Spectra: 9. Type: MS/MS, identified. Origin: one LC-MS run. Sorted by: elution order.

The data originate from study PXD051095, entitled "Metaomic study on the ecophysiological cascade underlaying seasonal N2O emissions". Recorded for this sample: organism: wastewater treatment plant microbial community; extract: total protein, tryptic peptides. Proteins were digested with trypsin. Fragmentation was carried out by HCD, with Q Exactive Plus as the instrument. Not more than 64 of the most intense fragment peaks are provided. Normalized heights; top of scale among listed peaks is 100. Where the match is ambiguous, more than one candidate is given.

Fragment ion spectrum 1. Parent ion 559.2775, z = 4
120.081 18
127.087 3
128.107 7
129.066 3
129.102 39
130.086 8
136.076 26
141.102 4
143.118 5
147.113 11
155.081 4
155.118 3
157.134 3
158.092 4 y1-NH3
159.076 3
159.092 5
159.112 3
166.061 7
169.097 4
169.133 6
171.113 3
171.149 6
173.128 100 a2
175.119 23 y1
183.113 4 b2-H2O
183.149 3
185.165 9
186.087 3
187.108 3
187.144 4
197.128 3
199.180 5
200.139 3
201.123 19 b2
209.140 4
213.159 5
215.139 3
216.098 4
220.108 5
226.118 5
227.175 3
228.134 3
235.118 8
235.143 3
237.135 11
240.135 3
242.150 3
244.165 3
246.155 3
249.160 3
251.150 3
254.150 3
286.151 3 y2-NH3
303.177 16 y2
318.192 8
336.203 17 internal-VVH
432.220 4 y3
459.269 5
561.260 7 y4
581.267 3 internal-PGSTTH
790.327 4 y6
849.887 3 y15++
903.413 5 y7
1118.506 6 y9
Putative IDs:
  SLVVHPGSTTHSQLNDEEQR [0.90]

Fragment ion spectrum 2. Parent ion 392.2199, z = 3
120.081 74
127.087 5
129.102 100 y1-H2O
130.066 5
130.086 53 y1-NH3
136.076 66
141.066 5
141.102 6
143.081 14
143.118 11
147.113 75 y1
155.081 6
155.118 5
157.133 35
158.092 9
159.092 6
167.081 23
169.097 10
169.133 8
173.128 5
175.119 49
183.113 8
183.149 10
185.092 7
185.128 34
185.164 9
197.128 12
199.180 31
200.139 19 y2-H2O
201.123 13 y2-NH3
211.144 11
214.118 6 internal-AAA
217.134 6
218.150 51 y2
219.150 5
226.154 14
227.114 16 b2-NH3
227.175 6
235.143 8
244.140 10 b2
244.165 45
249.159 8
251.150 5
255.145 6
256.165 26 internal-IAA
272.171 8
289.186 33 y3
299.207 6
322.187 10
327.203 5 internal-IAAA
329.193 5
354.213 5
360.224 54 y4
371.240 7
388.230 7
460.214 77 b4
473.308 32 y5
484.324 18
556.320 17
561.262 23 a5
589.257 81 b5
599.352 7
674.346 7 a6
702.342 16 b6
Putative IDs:
  SRTDEIIAAAK [0.99]

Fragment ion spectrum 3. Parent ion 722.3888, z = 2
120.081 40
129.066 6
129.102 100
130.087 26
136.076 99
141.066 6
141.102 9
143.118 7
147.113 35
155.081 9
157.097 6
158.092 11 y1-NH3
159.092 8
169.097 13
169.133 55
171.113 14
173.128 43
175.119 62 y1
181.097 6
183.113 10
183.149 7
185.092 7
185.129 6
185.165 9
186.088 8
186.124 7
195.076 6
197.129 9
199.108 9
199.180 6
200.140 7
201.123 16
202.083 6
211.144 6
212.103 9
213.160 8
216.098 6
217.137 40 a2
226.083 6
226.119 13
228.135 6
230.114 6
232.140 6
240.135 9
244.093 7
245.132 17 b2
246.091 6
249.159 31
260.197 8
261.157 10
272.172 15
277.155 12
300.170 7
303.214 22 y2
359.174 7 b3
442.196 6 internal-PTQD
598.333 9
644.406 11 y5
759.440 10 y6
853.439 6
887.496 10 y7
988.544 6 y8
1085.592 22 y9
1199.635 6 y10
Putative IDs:
  IMNPTQDVLEKR [0.99]

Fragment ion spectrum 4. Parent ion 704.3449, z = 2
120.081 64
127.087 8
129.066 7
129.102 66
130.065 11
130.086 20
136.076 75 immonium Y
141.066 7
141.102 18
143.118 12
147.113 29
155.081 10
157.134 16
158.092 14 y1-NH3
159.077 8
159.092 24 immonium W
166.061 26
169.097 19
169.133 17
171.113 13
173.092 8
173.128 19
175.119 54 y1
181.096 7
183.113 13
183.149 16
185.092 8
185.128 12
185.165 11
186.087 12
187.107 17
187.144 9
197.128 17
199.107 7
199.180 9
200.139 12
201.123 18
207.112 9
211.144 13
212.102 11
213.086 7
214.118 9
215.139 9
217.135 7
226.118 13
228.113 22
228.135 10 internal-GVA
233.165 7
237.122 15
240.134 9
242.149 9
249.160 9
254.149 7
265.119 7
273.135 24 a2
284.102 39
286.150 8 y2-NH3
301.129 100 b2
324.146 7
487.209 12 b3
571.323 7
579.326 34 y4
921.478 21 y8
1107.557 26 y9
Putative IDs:
  YHWGVADYLQR [0.90]

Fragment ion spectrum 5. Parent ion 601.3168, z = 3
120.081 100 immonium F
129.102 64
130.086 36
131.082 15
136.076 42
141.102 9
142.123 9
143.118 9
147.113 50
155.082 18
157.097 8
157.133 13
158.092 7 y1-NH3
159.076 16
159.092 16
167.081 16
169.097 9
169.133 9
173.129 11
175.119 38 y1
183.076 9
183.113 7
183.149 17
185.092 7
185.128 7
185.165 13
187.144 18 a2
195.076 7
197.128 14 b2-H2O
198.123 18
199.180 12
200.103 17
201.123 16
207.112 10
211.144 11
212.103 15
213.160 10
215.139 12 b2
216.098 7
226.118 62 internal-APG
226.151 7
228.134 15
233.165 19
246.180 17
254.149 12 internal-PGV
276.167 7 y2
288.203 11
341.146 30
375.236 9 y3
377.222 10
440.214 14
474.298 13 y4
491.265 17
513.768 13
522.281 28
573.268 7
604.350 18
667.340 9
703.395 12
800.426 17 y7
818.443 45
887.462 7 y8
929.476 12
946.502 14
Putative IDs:
  ITAGTAPGVFSPNDVVTR [0.90]

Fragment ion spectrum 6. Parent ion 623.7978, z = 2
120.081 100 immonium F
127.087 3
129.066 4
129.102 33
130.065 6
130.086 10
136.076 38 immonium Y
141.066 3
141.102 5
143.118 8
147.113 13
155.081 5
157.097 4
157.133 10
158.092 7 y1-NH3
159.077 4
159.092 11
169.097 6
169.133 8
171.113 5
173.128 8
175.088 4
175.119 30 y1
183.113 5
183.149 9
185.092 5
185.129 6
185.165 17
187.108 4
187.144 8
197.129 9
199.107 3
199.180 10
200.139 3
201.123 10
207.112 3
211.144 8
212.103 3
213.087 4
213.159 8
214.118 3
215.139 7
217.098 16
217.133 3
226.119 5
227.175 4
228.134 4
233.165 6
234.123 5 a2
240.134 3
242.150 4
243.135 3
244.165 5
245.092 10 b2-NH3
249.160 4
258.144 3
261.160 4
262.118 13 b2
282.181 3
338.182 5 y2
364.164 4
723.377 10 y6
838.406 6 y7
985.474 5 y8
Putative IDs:
  FNFDSNALYR [0.99]

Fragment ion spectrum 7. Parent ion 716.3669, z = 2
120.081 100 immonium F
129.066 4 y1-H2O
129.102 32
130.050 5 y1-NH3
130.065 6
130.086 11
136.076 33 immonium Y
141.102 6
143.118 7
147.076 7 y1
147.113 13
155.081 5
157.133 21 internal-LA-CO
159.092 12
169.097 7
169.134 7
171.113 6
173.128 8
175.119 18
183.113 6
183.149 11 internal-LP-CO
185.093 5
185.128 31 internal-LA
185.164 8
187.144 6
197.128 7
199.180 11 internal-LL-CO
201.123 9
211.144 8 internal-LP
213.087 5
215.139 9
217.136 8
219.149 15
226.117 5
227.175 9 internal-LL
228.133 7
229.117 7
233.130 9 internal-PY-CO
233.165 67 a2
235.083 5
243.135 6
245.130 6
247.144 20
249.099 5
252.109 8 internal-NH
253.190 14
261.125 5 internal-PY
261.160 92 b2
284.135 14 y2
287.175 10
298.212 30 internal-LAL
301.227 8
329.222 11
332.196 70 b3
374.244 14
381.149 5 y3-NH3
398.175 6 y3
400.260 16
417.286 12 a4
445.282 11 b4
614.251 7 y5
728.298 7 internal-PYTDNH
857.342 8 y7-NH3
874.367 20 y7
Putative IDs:
  FLALLPYTDNHQ [0.99]

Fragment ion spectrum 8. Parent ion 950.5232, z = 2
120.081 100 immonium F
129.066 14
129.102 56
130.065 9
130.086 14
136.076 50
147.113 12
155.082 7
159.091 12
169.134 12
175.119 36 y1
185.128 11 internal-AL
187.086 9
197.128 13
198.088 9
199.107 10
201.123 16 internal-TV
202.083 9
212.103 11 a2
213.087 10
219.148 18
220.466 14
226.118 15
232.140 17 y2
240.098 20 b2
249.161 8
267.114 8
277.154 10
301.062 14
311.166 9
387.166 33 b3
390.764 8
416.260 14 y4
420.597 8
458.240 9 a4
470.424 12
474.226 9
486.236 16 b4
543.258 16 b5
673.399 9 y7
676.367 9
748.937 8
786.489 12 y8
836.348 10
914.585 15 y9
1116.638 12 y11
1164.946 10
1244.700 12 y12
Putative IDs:
  [Gln->pyro-Glu]-QQFVGLQSDKLGTVALGR [0.99]

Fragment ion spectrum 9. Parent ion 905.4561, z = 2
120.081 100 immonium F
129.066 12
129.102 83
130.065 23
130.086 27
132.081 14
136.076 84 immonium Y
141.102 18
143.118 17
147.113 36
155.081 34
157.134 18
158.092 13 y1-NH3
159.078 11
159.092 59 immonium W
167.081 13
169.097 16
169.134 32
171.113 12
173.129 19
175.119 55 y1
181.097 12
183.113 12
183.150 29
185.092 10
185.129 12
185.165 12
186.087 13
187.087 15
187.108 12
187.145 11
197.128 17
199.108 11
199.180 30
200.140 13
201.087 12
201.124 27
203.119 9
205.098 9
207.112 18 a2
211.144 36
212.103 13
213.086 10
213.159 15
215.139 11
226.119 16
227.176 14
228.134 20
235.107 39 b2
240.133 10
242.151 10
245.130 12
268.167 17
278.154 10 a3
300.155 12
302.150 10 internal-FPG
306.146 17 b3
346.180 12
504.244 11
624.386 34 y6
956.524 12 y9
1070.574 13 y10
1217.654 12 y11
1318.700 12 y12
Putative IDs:
  YAAWTFNGQFPGPVVR [0.99]